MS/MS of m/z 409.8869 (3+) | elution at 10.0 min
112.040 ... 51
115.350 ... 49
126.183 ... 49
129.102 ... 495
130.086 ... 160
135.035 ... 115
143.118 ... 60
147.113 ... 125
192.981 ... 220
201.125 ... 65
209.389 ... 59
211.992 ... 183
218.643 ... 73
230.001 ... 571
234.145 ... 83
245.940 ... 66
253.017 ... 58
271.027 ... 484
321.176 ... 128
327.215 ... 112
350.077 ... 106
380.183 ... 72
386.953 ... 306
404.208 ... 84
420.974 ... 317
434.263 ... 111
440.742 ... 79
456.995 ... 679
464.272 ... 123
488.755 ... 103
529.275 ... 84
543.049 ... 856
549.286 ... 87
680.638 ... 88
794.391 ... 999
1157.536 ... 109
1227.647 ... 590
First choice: AVRHSQDLSSK - 99%
Chemical formula: C50H86N18O18 | Calculated monoisotopic mass: 1226.6367 Da | Mass error: +1.7 ppm | Intensity explained: 42% | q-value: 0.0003 | Measured neutral mass: 1226.639 Da
Fragment assignments:
129.102  y1-H2O
130.086  y1-NH3
143.118  a2
147.113  y1
234.145  y2
321.176  y3
327.215  b3
404.208  prec-NH3(3+)
434.263  y4
464.272  b4
488.755  b9-H2O(2+)
529.275  y9(2+)
549.286  y5
794.391  b7
1227.647  prec

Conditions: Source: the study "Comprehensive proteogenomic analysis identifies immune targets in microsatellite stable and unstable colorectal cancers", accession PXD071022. Taxon: Homo sapiens. A protease was not used on the sample before the peptides were measured. MS used: Orbitrap Ascend.